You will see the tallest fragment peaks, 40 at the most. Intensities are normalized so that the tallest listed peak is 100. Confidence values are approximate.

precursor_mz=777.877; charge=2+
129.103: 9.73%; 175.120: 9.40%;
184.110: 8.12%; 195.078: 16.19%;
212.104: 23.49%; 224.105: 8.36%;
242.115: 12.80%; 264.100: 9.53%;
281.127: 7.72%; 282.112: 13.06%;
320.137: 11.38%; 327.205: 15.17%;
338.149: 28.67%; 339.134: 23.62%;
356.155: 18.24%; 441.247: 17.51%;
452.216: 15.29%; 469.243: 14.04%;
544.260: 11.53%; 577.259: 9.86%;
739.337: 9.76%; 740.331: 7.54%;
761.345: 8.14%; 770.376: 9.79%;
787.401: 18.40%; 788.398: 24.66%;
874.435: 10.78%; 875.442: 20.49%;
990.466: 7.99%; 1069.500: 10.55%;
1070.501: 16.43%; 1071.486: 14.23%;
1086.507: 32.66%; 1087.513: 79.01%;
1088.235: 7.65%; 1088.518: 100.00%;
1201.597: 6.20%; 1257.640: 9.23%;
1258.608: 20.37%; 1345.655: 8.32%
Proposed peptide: NPSGLPDSPLNDNSK - very likely, 90%
Calculated mass: 1553.7322 Da
Matched intensity: 44%
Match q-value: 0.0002
Protein match: Glycerol-3-phosphate dehydrogenase, mitochondrial (GUT2, P32191)
Protein positions: 297-311
Species: Saccharomyces cerevisiae
Neutral mass: 1553.739 Da
Order not fixed by the main ion series: N1-P2, S3-G4, P6-D7, P9-L10, N11-K15
Identified fragments: 577.259 (y5), 787.401 (y7), 874.435 (y8), 1086.507 (y10), 212.104 (b2), 356.155 (b4), 469.243 (b5), 129.103 (y1-H2O), 770.376 (y7-NH3), 1069.500 (y10-NH3), 195.078 (b2-NH3), 281.127 (b3-H2O), 282.112 (b3-NH3), 338.149 (b4-H2O), 339.134 (b4-NH3), 452.216 (b5-NH3), 184.110 (a2), 441.247 (a5), 224.105 (internal PSG-H2O), 242.115 (internal PSG)

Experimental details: Species of origin: Saccharomyces cerevisiae. Experimental condition: material: mitochondria; genotype: wild type; method: Orbitrap Exploris 480, DDA positive mode. The proteins underwent trypsin digestion. The spectra were recorded with HCD fragmentation.